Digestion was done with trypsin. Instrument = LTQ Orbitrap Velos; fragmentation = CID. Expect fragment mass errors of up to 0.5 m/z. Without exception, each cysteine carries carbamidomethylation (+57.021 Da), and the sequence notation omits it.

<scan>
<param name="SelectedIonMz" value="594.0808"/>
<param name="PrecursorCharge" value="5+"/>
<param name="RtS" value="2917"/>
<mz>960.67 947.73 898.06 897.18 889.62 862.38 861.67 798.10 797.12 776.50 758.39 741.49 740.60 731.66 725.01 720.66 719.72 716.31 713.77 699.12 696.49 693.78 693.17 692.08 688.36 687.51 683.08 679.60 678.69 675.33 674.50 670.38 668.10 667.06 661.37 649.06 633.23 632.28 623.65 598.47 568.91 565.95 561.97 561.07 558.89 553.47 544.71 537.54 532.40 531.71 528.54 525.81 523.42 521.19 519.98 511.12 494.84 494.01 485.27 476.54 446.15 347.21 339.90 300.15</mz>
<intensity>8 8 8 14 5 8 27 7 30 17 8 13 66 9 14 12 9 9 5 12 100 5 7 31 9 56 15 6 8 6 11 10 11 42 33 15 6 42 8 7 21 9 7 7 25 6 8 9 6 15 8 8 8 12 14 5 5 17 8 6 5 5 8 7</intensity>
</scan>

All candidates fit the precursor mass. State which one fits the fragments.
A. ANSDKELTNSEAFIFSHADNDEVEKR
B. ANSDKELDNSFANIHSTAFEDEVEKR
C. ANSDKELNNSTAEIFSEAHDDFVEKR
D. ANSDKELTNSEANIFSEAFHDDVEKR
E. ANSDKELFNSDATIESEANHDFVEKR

Select C (ANSDKELNNSTAEIFSEAHDDFVEKR).

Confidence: 0.99
Marked peaks:
mz,ion
339.90,y5(2+)
494.01,b9(2+)
523.42,y8(2+)
537.54,b10(2+)
558.89,y9(2+)
632.28,y16(3+)
661.37,y17(3+) or y5-NH3
667.06,y11(2+)
699.12,y18(3+)
740.60,y12(2+)
758.39,b7
797.12,y13(2+)
861.67,y14(2+) or b16(2+)
897.18,y15(2+)
947.73,y16(2+)